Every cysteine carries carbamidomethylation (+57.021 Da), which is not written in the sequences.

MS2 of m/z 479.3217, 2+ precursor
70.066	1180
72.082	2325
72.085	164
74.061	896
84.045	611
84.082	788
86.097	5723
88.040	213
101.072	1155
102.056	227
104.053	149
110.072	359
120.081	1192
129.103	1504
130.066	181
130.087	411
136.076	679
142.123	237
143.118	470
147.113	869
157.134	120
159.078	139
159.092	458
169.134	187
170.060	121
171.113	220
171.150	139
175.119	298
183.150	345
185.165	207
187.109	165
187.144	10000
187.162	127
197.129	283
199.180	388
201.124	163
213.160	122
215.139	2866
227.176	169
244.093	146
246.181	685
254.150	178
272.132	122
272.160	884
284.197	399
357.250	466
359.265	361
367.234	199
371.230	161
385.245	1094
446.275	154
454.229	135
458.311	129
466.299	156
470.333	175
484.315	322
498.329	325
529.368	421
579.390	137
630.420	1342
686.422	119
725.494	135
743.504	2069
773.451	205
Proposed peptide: TLLTGLLVK (prob. 99%)
Modifications: none
Formula: C45H84N10O12
Explained intensity: 75%
Backbone bonds with an ion: 6 of 8
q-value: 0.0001
Peak assignments:
72.082  V immonium
74.061  a1+
84.082  K-NH3 immonium
86.097  L/I immonium
129.103  y1-H2O+
130.087  y1-NH3+
143.118  GL-CO internal
147.113  y1+
159.078  TG internal
171.113  GL internal
185.165  LV-CO internal
187.144  a2+
197.129  b2-H2O+
199.180  LL-CO internal
213.160  LV internal
215.139  b2+
227.176  LL internal
246.181  y2+
254.150  LTG-H2O internal
272.160  LTG internal
284.197  GLL internal
359.265  y3+
385.245  LLTG internal
529.368  y5+
630.420  y6+
725.494  y7-H2O+
743.504  y7+

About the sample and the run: Digestion was done with trypsin. Method used for fragmentation: HCD.